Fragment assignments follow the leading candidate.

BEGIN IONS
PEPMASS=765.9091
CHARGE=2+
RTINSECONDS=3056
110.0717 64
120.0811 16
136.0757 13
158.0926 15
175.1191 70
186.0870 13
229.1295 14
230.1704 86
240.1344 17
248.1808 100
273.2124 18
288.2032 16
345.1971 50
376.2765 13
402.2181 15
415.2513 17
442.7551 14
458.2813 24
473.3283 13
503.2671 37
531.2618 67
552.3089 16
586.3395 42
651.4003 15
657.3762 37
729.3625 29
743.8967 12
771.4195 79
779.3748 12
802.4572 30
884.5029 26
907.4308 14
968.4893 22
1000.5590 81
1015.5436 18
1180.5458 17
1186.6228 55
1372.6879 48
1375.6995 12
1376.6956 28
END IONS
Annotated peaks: y1 at 175.1191; y8 at 802.4572; y10 at 1000.5590; y12 at 1186.6228; b1 at 345.1971; b2 at 402.2181; b3 at 531.2618; b5 at 729.3625; b8 at 968.4893; y1-NH3 at 158.0926; y2-NH3 at 229.1295; a3 at 503.2671; internal-PAA at 240.1344; imm F at 120.0811; tag ion at 230.1704
Candidates, best first:
  (tmt)-DGEPTPAAIGFAR 99%
Modified residues: a TMT 6/10/11-plex tag on the N-terminus; Chemical formula: C65[13C]4H108N17[15N]O21; Calculated mass: 1529.8041 Da; Mass error: -0.3 ppm; Matched intensity: 47%; Precursor neutral mass: 1529.804 Da; Order taken from the database: P4-T5, P6-A8, I9-A12
Likely co-fragmented peptide: (tmt)-DLQANLMVC(cam)LQC(cam)GHHLR (3+, m/z 765.39): y2 at 288.2032; b2 at 458.2813; b3 at 586.3395; b4 at 657.3762; b5 at 771.4195; y6 at 779.3748; b6 at 884.5029; y7 at 907.4308; b7 at 1015.5436; y9 at 1180.5458

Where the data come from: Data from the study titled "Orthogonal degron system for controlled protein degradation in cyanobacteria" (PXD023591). Taxon: Synechococcus elongatus PCC 7942 = FACHB-805. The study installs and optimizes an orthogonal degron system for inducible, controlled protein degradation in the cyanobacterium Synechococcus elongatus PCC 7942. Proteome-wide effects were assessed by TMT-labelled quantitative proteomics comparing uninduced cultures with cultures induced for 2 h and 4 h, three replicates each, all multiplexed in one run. Recorded for this sample: strain: PCC 7942; method: TMT labelling, nanoLC-MS/MS Q Exactive HF-X, HCD DDA; mixed conditions: uninduced, 2 h induced, 4 h induced degron system (3 replicates each). Digestion enzyme: trypsin.